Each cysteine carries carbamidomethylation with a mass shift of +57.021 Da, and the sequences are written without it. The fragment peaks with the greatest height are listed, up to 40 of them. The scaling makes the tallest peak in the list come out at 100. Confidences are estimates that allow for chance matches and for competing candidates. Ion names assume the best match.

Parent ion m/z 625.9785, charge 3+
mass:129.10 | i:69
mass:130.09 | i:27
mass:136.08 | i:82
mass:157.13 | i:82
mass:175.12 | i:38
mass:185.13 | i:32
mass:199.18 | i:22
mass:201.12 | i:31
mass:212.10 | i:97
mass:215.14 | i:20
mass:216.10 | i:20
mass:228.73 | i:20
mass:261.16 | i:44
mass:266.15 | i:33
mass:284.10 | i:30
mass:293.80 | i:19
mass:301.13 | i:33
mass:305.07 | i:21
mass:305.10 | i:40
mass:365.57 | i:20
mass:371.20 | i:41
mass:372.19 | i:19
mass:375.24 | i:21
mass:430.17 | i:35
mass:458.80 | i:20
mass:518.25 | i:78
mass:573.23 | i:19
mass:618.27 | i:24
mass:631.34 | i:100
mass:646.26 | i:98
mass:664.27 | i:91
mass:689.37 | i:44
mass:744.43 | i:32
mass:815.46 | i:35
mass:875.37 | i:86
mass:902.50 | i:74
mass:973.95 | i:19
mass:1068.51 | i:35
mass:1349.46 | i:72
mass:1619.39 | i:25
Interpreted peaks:
261.16  y2 +NK
518.25  y4 +EQ
631.34  y5 +L
744.43  y6 +L
815.46  y7 +A
902.50  y8 +S
301.13  b2 +YH
430.17  b3 +E
664.27  b5 +SF
875.37  b7 +PN
129.10  y1-H2O
130.09  y1-NH3
372.19  y3-NH3
646.26  b5-H2O
157.13  int AL-CO
185.13  int AL
212.10  int PN
136.08  imm Y
Assignment: YHESFPNVSALLEQNK [99%]
Mods: none
Monoisotopic mass: 1874.9163 Da
Mass error: -1.4 ppm
Explained intensity: 64%
Bonds covered: 10 of 15
Protein: Uncharacterized protein (SMACR_03336, A0A8S8ZG01)
Position in protein: 1619-1634
Neutral mass: 1874.914 Da
Order taken from the database: Y1-H2, S4-F5, P6-N7, E13-Q14, N15-K16

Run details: Species sampled: Sordaria macrospora. Conditions of this sample: genotype: wild type; medium: SWG medium. Cleaved with trypsin. Instrument: Q Exactive HF; fragmentation: HCD.